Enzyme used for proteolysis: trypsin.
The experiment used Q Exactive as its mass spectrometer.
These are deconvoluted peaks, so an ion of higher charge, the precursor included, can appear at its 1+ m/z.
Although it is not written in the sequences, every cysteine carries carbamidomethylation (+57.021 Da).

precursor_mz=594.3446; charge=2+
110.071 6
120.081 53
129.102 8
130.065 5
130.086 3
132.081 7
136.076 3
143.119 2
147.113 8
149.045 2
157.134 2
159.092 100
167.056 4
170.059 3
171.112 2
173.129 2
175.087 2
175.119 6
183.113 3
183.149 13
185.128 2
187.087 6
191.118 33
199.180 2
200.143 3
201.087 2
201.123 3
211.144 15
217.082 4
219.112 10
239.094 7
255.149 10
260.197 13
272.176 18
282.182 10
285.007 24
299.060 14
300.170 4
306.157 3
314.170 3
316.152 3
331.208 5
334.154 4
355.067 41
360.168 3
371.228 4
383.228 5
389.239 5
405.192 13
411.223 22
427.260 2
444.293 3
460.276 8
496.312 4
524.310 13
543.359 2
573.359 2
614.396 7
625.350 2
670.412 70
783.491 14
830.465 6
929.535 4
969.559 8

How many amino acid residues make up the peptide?
It has 10 residues.

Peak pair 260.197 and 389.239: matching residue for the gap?
The gap is 129.042, which matches glutamate (E), residue mass 129.043.

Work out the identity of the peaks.
y_1+ = 147.11 | y_2+ = 260.20 | y_3+ = 389.24 | y_4+ = 460.28 | y_5+ = 573.36 | y_6+ = 670.41 | y_7+ = 783.49 | b_2+ = 219.11 | b_3+ = 405.19 | y_1-H2O+ = 129.10 | y_1-NH3+ = 130.09 | y_3-H2O+ = 371.23 | a_2+ = 191.12 | internal-LA-CO = 157.13 | internal-LP-CO = 183.15 | internal-LA = 185.13 | internal-AE = 201.09 | internal-LP = 211.14 | internal-WL-CO = 272.18 | internal-PLA = 282.18 | internal-WL = 300.17 | internal-FW-CO = 306.16 | internal-LAE = 314.17 | internal-FW = 334.15 | internal-PLAE = 411.22 | internal-PLAEL = 524.31 | imm. F = 120.08 | imm. W = 159.09

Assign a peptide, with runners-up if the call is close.
AFWLPLAELK [confident]

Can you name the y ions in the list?
y1, y2, y3, y4, y5, y6 and y7.

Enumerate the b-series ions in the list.
b2 and b3.